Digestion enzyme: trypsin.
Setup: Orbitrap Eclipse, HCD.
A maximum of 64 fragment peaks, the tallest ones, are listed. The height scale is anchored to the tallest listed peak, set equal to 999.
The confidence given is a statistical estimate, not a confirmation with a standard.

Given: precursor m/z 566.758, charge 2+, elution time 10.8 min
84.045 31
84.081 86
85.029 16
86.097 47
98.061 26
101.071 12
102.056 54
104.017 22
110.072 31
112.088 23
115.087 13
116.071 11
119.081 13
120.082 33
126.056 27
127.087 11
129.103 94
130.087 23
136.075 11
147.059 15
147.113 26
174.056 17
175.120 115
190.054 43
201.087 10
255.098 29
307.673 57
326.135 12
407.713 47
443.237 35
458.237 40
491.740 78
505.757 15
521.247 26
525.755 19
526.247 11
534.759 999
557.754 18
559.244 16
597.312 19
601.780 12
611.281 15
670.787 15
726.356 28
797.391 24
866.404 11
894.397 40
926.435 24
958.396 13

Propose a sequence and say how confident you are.
(ac)-M(ox)EAERGPER - 99%

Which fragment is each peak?
84.045 (imm. E-H2O), 102.056 (imm. E), 112.088 (imm. R-NH3), 175.120 (y(1)), 190.054 (b(1)), 255.098 (b(2)-CH4SO), 307.673 (y(5)²⁺), 326.135 (b(3)-CH4SO), 407.713 (y(7)²⁺), 458.237 (y(4)), 534.759 (precursor-CH4SO²⁺), 557.754 (precursor-H2O²⁺), 597.312 (y(5)-NH3), 611.281 (b(5)-CH4SO), 726.356 (y(6)-NH3), 797.391 (y(7)-NH3), 894.397 (b(8)-CH4SO), 926.435 (y(8)-NH3), 958.396 (b(8))

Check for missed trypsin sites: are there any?
The peptide has 1, after R5.

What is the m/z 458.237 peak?
m/z: 458.237 | Ion: y(4) | Description: the last 4 residues (GPER), charge 1+

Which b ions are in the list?
b1 and b8.

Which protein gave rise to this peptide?
Tubulin--tyrosine ligase-like protein 12 (TTLL12, Q14166), residues 1 to 9.